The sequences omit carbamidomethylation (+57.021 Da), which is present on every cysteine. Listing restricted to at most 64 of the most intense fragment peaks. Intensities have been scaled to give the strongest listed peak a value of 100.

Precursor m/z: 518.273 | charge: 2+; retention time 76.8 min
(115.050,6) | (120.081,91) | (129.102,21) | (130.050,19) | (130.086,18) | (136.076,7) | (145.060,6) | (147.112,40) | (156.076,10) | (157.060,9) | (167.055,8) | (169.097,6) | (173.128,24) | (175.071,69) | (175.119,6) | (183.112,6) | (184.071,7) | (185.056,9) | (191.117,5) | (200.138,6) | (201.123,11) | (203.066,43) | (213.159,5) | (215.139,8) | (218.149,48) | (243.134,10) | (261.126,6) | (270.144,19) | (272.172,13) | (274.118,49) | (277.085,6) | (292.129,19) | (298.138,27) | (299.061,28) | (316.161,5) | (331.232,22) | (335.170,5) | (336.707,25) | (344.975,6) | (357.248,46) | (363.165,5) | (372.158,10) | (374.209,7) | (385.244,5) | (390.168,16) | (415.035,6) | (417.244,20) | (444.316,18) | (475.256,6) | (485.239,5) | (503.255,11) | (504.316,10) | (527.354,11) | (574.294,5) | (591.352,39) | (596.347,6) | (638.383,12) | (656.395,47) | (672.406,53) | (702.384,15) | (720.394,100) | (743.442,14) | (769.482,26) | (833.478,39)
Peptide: DSLEM[+15.9949]LLAK (firm)
Modified residues: oxidation on M5; Share of listed intensity explained: 56%; Precursor neutral mass: 1034.531 Da
Explained peaks: 147.112 is y1, 218.149 is y2, 331.232 is y3, 444.316 is y4, 591.352 is y5, 720.394 is y6, 833.478 is y7, 417.244 is y7²⁺, 203.066 is b2, 129.102 is y1-H2O, 130.086 is y1-NH3, 200.138 is y2-H2O, 201.123 is y2-NH3, 527.354 is y5-CH4SO, 656.395 is y6-CH4SO, 702.384 is y6-H2O, 769.482 is y7-CH4SO, 385.244 is y7-CH4SO²⁺, 185.056 is b2-H2O, 298.138 is b3-H2O, 175.071 is a2, 215.139 is internal-LE-CO, 243.134 is internal-LE, 261.126 is internal-M[+15.9949]L, 277.085 is internal-EM[+15.9949], 372.158 is internal-LEM[+15.9949]-H2O, 374.209 is internal-M[+15.9949]LL, 390.168 is internal-LEM[+15.9949], 503.255 is internal-LEM[+15.9949]L
Probably co-isolated: GSFAPAFPLK (2+), giving 145.060 is b2, 292.129 is b3, 357.248 is y3, 363.165 is b4, 504.316 is y4, 672.406 is y6, 743.442 is y7

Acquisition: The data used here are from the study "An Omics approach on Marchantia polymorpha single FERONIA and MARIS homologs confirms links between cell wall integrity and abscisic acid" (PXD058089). The specimen is from Marchantia polymorpha. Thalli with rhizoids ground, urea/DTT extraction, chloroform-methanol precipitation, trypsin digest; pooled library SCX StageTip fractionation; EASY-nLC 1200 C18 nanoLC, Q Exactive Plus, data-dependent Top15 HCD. The sample: run type: fraction series; material: thallus with rhizoids; pooled conditions: Tak-1, Tak-2, Mpfer-1, Mpmri-1; extract: strong cation exchange fractionation; fraction: SCX fraction 5. The sample was digested using trypsin. Instrument used: Q Exactive Plus. Fragmentation used: HCD.